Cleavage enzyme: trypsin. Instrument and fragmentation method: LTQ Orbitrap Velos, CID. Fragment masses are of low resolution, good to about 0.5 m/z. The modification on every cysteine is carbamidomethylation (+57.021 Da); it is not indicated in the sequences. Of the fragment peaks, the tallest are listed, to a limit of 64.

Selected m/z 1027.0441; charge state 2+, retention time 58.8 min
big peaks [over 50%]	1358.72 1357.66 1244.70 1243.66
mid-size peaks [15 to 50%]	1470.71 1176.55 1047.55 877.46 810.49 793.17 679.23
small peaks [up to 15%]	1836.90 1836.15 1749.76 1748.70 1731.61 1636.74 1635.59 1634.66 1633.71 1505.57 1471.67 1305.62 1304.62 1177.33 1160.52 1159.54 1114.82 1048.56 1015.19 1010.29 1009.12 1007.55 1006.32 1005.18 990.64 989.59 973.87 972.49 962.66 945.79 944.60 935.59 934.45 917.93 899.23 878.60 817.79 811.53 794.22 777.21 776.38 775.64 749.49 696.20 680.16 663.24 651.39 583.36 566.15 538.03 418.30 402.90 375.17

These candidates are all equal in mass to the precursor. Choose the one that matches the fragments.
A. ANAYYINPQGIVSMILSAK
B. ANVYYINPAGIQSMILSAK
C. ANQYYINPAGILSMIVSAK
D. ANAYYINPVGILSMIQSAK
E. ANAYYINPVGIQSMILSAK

E, ANAYYINPVGIQSMILSAK. In terms of matched b and y ions, the counts are 17 for A, 13 for B, 3 for C, 18 for D and 22 for E.

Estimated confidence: 99%
Identified fragments:
- y4, 418.30
- y7 +SMI, 749.49
- y8 +Q, 877.46
- y9 +I, 990.64
- y10 +G, 1047.55
- y12 +PV, 1243.66
- y13 +N, 1357.66
- y14 +I, 1470.71
- y15 +Y, 1633.71
- y16^2 +Y, 899.23
- y17^2 +A, 934.45
- b5, 583.36
- b6 +I, 696.20
- b7 +N, 810.49
- b9 +PV, 1006.32
- b11 +GI, 1176.55
- b12 +Q, 1304.62
- b16, 1748.70
- y9-18, 972.49
- b5-17, 566.15
- b6-17, 679.23
- b7-17, 793.17
- b9-17, 989.59
- b11-17, 1159.54
- b14-17, 1505.57
- b6-17+i, 680.16
- b7-17+i, 794.22
- b7+i, 811.53
- y8+i, 878.60
- y10+i, 1048.56
- b11-17+i, 1160.52
- y12+i, 1244.70
- y13+i, 1358.72
- y14+i, 1471.67
- y15+i, 1634.66
- b16+i, 1749.76